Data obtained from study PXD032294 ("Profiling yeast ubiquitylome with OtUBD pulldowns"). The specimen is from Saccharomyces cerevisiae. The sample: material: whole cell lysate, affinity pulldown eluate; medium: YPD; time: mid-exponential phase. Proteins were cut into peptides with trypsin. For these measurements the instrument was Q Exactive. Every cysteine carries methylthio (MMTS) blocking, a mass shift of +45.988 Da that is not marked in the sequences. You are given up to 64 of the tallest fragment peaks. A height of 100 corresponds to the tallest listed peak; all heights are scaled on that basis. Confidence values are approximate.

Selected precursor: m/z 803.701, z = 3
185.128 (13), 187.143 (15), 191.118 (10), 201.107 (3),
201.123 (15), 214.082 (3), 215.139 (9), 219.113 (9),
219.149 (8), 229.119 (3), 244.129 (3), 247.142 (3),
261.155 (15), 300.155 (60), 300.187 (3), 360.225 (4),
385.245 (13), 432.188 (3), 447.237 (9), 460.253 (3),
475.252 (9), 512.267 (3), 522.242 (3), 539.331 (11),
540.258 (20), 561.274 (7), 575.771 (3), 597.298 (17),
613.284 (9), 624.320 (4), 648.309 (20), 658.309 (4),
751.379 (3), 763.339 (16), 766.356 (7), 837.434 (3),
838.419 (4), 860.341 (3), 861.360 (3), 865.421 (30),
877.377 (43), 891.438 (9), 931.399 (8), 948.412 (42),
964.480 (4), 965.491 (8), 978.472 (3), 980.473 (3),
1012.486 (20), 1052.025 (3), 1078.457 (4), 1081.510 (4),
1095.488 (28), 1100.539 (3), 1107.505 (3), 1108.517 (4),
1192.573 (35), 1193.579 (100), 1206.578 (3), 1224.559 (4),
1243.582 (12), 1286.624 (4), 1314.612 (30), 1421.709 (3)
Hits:
#1 MGLTHPEVFSSGAFANDSNWNK	secure, 99%
Mods: none; Chemical formula: C106H153N29O34S; Monoisotopic mass: 2408.0855 Da; Bond coverage: 13 of 21; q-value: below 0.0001; Source protein: Importin subunit beta-2 (KAP104, P38217); Position in protein: 809-830; Taxon: Saccharomyces cerevisiae; Stretches of unproven order: M1-H5, P6-E7, S10-G12, N21-K22
Peak identities: 187.14 = internal LT-CO, 191.12 = internal AF-CO, 201.12 = internal EV-CO, 215.14 = internal LT, 219.11 = internal AF, 219.15 = internal VF-CO, 229.12 = internal EV, 244.13 = y2-NH3, 247.14 = internal VF, 261.16 = y2, 447.24 = y3, 512.27 = a5, 522.24 = b5-H2O, 540.26 = b5, 561.27 = y4, 613.28 = b12-H2O^2, 648.31 = y5, 763.34 = y6, 766.36 = b7, 860.34 = y7-NH3, 865.42 = b8, 877.38 = y7, 931.40 = y8-NH3, 948.41 = y8, 1012.49 = b9, 1078.46 = y9-NH3, 1081.51 = b10-H2O, 1095.49 = y9, 1243.58 = b12, 1286.62 = a13, 1314.61 = b13